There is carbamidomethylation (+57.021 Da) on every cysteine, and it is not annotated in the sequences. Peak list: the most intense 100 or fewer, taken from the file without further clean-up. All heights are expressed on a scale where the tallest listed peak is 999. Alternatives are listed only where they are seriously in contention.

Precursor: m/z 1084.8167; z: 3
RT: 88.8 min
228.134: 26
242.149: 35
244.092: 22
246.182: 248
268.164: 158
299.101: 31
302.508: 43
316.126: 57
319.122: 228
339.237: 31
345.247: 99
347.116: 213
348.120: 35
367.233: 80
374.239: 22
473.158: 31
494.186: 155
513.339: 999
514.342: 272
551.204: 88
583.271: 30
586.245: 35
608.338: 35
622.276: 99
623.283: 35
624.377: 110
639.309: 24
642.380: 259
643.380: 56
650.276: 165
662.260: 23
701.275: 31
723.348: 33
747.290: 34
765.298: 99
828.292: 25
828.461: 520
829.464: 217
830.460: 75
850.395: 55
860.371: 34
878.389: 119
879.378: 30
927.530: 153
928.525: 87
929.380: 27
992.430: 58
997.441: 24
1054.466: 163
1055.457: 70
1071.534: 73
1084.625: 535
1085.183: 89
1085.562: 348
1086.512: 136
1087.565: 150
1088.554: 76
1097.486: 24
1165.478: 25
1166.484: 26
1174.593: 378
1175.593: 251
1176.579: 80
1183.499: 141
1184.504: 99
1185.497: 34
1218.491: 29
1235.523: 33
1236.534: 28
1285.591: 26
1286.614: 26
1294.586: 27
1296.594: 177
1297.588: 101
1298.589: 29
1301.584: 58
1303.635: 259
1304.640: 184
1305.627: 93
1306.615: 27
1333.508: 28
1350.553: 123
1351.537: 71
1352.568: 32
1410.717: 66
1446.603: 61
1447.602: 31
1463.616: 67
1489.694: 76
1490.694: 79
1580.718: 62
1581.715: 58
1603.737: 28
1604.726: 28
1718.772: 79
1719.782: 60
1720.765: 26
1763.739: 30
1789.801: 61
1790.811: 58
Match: CWFGVDINNEDIADNWESCVWEPAVVK - 0.99
Modifications: only the fixed ones
Molecular formula: C145H206N36O46S2
Precursor error: -1.4 ppm
Intensity explained: 67%
Bonds covered: 22 of 26
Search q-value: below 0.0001
From protein: T-complex protein 1 subunit eta (A0A7M6UCQ1)
Residues: 472-498
Taxon: Nasonia vitripennis
Order taken from the database: C1-W2, N9-E10, P23-A24, V26-K27
Annotation: y2 246.182, y3 345.247, y5 513.339, y6 642.380, y7 828.461, y8 927.530, y9 1087.565, y10 1174.593, y11 1303.635, y12 1489.694, y13 1603.737, y14 1718.772, y15 1789.801, b2 347.116, b3 494.186, b4 551.204, b5 650.276, b6 765.298, b7 878.389, b8 992.430, b10 1235.523, b11 1350.553, b12 1463.616, b15 1763.739, y6-H2O 624.377, y11-NH3 1286.614, b6-H2O 747.290, b7-H2O 860.371, b10-NH3 1218.491, b11-NH3 1333.508, b12-NH3 1446.603, a2 319.122, a5 622.276, a7 850.395, int(IN) 228.134, int(NE) 244.092, int(PAV) 268.164, int(PAVV) 367.233, b2 M+1 348.120, y5 M+1 514.342, a5 M+1 623.283, y6 M+1 643.380, y7 M+1 829.464, y8 M+1 928.525, y10 M+1 1175.593, b10 M+1 1236.534, y11 M+1 1304.640, b12-NH3 M+1 1447.602, y12 M+1 1490.694, y14 M+1 1719.782, y15 M+1 1790.811

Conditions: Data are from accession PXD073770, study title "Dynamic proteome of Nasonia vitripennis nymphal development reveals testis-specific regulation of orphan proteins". Sample: Nasonia vitripennis. Proteolysis: trypsin. Data were collected on Q Exactive HF.